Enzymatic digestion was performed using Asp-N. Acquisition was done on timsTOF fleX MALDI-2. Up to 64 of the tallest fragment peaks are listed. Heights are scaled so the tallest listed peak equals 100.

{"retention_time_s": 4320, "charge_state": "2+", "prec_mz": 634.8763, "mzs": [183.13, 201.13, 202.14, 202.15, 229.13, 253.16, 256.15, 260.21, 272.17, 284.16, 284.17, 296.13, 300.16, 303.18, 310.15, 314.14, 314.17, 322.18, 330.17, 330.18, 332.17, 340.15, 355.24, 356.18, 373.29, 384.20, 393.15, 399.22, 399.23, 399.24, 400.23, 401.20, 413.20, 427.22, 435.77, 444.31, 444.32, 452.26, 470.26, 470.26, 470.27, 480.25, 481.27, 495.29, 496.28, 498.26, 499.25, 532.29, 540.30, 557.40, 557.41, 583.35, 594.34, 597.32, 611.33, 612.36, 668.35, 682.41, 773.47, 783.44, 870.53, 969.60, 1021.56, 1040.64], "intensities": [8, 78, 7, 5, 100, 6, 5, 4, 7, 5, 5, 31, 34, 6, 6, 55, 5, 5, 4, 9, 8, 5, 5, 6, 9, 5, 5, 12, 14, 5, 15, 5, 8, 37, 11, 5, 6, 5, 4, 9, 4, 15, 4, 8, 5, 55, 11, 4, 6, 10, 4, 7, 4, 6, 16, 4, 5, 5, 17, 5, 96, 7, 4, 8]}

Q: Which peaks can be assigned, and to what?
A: 373.29 = y3 | 444.32 = y4 | 557.40 = y5 | 773.47 = y7 | 870.53 = y8 | 435.77 = y8^2 | 969.60 = y9 | 1040.64 = y10 | 399.22 = b4 | 496.28 = b5 | 284.16 = int VPS | 314.17 = int ELA | 330.17 = int SEL | 413.20 = int VPSE | 427.22 = int PSEL | 498.26 = int PSELA

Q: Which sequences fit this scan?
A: DLAVPSELALLK - 99%

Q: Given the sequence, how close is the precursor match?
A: m/z (calc) = 634.8767; error = -0.6 ppm.

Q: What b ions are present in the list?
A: b4 and b5.